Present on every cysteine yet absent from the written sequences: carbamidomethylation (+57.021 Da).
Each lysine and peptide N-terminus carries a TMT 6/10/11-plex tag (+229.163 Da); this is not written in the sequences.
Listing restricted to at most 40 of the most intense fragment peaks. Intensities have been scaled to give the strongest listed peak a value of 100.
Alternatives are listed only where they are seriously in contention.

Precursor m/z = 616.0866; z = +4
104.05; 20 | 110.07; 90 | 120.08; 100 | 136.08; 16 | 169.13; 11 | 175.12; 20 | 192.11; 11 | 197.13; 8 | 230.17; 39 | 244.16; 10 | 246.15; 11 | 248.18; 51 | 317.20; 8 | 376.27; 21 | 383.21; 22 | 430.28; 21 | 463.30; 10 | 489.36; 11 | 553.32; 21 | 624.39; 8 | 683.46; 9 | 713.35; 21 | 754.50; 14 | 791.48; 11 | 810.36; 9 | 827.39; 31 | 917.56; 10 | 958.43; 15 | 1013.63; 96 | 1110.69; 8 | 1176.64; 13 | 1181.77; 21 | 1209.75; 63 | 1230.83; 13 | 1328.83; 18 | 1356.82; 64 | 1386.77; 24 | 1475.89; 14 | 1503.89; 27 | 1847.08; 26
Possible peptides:
1. SLPEKPVFFMNCGIHAR - confident, 99%
Modifications: only the fixed ones
Chemical formula: C106[13C]8H179N27[15N]2O27S2
Mass error: -0.1 ppm
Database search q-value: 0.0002
Protein: Peptidase M14 domain-containing protein (NEMVEDRAFT_v1g98336, A7RYY0)
Position in protein: 138-154
Observed mass: 2460.317 Da
Order not fixed by the main ion series: P3-K5, G13-I14
Explained peaks: 120.08 -> imm. F, 1013.63 -> b5, 110.07 -> imm. H, 1356.82 -> b8, 1209.75 -> b7, 230.17 -> cleaved tag, 827.39 -> y7, 1503.89 -> b9, 383.21 -> y3, 553.32 -> y5, 430.28 -> b2, 713.35 -> y6, 1181.77 -> a7, 175.12 -> y1, 104.05 -> imm. M, 1328.83 -> a8, 958.43 -> y8, 1475.89 -> a9, 169.13 -> internal PV-28, 246.15 -> y2, 192.11 -> y3^2, 810.36 -> y7-17, 1110.69 -> b6, 317.20 -> b1, 197.13 -> internal PV

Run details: Sample source (organism): Nematostella vectensis. Experimental condition: material: decellularized mesoglea (extracellular matrix). Enzyme used for proteolysis: trypsin. Acquired on Q Exactive.